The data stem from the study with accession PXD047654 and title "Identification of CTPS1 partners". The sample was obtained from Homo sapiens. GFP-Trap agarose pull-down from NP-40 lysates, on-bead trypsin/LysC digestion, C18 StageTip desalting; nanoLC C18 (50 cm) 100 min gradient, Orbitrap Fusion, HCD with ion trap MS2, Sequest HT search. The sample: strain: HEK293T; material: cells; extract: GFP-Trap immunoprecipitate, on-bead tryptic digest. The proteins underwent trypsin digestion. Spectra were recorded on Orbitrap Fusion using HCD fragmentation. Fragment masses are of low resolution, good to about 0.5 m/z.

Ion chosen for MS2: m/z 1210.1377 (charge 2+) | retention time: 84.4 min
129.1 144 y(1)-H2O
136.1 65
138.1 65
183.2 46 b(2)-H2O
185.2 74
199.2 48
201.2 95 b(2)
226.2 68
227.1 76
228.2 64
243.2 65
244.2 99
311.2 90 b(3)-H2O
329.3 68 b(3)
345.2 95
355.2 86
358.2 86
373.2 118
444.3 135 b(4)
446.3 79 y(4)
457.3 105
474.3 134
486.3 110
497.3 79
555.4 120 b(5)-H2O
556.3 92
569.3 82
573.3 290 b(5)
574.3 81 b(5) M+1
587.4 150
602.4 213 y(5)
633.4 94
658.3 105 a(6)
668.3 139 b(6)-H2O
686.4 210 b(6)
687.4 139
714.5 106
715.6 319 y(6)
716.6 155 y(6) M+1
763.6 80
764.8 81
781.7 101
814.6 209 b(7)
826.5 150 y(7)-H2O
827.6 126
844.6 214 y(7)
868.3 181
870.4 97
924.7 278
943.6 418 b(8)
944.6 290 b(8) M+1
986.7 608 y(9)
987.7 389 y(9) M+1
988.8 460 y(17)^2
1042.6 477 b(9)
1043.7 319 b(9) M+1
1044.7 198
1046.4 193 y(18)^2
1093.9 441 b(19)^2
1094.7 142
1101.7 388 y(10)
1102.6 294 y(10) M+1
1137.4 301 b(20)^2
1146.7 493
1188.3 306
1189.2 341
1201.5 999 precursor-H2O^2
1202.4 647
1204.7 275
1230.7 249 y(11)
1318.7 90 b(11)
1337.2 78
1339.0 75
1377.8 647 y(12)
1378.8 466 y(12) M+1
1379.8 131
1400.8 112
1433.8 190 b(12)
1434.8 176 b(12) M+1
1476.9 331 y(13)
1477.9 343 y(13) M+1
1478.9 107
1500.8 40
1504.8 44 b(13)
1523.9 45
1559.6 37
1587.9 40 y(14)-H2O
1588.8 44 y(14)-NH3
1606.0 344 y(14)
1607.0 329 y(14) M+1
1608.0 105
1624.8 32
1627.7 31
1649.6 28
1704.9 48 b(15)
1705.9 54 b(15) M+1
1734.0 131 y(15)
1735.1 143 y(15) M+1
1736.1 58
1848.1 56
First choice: VTQDELKEVFEDAAEIRLVSK
Probability: 99%
Mods: none
Calculated monoisotopic mass: 2418.2642 Da
Precursor error: -1.4 ppm
Cleavages seen: 18 of 20
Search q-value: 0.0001
Protein: Nucleolin (NCL, P19338)
Protein positions: 404-424
Species: Homo sapiens
Precursor neutral mass: 2418.261 Da
Order taken from the database: V1-T2, L18-V19